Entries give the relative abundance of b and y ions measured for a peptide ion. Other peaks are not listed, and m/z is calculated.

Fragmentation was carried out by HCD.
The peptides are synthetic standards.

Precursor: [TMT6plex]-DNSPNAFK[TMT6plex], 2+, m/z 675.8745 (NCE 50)
345.197; 999 = b1
376.276; 500 = y1
459.240; 500 = b2
523.344; 220 = y2
546.272; 310 = b3
594.381; 140 = y3
643.325; 30 = b4
708.424; 40 = y4
757.368; 190 = b5
805.477; 100 = y5
828.405; 40 = b6
892.509; 20 = y6

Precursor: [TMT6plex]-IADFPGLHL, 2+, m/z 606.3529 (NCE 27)
269.161; 799 = y2
343.254; 50 = b1
382.245; 70 = y3
439.266; 30 = y4
529.318; 509 = b3
536.319; 130 = y5
540.806; 999 = b8^2
676.387; 160 = b4
683.388; 290 = y6
830.461; 270 = b6
869.452; 40 = y8
943.545; 939 = b7

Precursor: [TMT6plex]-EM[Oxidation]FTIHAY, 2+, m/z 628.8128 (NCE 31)
182.081; 50 = y1
253.118; 40 = y2
359.213; 30 = b1
390.177; 230 = y3
502.757; 619 = b6^2
503.261; 180 = y4
538.276; 240 = b7^2
653.317; 60 = b3
754.364; 380 = b4
867.448; 999 = b5
1004.507; 40 = b6

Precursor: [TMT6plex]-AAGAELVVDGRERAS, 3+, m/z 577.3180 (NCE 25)
301.207; 30 = b1
333.188; 50 = y3
338.180; 999 = y6^2
372.244; 20 = b2
395.694; 30 = y7^2
500.303; 30 = b4
551.304; 160 = y10^2
629.346; 190 = b5
634.862; 30 = b11^2
675.353; 20 = y6
679.855; 30 = y13^2
699.383; 20 = b12^2
715.373; 30 = y14^2
742.430; 110 = b6
841.498; 50 = b7
1055.593; 160 = b9

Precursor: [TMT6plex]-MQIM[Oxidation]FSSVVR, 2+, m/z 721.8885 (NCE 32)
175.119; 999 = y1
274.187; 60 = y2
361.211; 679 = b1
373.256; 60 = y3
460.288; 60 = y4
489.269; 669 = b2
547.320; 130 = y5
602.353; 529 = b3
694.388; 370 = y6
749.389; 400 = b4
841.424; 180 = y7
896.457; 230 = b5
954.508; 170 = y8
983.489; 90 = b6
1070.521; 300 = b7
1082.566; 430 = y9
1169.590; 280 = b8
1268.658; 310 = b9

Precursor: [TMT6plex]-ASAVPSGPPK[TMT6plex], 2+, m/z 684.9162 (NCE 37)
301.207; 130 = b1
376.276; 180 = y1
388.239; 180 = b2
406.247; 40 = y6^2
459.276; 789 = b3
473.328; 120 = y2
558.345; 779 = b4
570.381; 240 = y3
627.403; 240 = y4
714.435; 120 = y5
742.430; 40 = b6
799.451; 100 = b7
811.488; 999 = y6
910.556; 70 = y7
981.593; 30 = y8
1068.625; 40 = y9

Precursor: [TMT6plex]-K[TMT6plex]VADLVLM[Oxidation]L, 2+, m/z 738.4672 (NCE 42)
279.137; 70 = y2
436.784; 999 = b4^2
493.326; 400 = b5^2
542.860; 240 = b6^2
587.428; 60 = b1
599.402; 50 = b7^2
686.497; 20 = b2
757.534; 20 = b3
872.561; 190 = b4
985.645; 80 = b5
1084.713; 40 = b6

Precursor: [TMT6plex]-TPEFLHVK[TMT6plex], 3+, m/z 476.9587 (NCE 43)
306.705; 230 = y3^2
331.218; 769 = b1
376.276; 999 = y1
428.271; 10 = b2
475.344; 829 = y2
557.313; 799 = b3
612.403; 180 = y3
704.382; 340 = b4
725.487; 20 = y4
817.466; 90 = b5

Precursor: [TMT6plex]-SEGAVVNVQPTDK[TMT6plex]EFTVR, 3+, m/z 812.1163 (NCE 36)
175.119; 370 = y1
317.202; 140 = b1
446.245; 160 = b2
504.806; 789 = y6^2
522.303; 180 = y4
574.303; 519 = b4
661.369; 599 = y9^2
673.372; 999 = b5
725.399; 190 = y10^2
772.440; 569 = b6
831.954; 80 = y12^2
881.488; 70 = y13^2
886.483; 779 = b7
931.023; 60 = y14^2
957.023; 140 = b14^2
985.552; 350 = b8
1008.604; 160 = y6
1059.573; 60 = y17^2
1113.610; 180 = b9
1130.615; 210 = b17^2
1321.731; 799 = y9
1426.738; 60 = b12

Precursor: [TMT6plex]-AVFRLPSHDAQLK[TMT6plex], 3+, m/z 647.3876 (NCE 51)
301.207; 999 = b1
352.226; 176 = b4^2
376.276; 681 = y1
400.276; 999 = b2
457.295; 24 = b6^2
470.774; 24 = y6^2
489.360; 317 = y2
500.811; 35 = b7^2
547.344; 470 = b3
569.340; 71 = b8^2
617.418; 94 = y3
626.854; 376 = b9^2
703.445; 94 = b4
803.482; 106 = y5
940.541; 24 = y6
1000.614; 35 = b7
1027.573; 35 = y7
1252.700; 71 = b9

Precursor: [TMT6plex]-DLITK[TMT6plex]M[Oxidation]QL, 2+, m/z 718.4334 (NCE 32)
345.197; 999 = b1
407.196; 59 = y3
458.281; 588 = b2
515.339; 705 = b5^2
571.365; 646 = b3
588.857; 294 = b6^2
652.886; 470 = b7^2
672.413; 235 = b4
764.454; 118 = y4
865.501; 235 = y5
978.586; 118 = y6
1091.670; 118 = y7

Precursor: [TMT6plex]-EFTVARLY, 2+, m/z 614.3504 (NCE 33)
182.081; 110 = y1
295.165; 180 = y2
359.213; 360 = b1
467.271; 999 = b6^2
506.281; 130 = b2
523.813; 230 = b7^2
607.329; 280 = b3
621.372; 110 = y5
706.397; 360 = b4
722.420; 130 = y6
777.434; 200 = b5
869.488; 270 = y7